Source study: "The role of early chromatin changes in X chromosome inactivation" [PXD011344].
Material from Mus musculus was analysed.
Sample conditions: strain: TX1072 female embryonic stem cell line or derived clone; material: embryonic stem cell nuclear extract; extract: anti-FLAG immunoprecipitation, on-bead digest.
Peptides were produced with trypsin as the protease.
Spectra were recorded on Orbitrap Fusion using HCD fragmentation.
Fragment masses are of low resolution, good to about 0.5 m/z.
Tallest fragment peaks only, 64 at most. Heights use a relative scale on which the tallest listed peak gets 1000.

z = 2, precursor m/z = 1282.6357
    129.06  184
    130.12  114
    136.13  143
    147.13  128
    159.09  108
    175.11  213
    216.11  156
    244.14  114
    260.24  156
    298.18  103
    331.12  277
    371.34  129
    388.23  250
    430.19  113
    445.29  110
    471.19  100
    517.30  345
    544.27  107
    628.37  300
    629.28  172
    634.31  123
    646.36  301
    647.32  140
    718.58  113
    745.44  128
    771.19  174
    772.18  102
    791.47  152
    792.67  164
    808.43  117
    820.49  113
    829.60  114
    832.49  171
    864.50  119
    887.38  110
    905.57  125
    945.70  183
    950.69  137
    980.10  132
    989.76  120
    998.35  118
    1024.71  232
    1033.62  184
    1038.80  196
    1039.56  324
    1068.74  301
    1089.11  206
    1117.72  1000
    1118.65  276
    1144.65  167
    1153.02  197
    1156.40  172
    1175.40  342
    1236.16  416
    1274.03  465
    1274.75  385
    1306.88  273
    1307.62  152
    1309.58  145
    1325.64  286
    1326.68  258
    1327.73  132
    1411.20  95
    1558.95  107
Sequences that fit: none found
Measured neutral mass: 2563.257 Da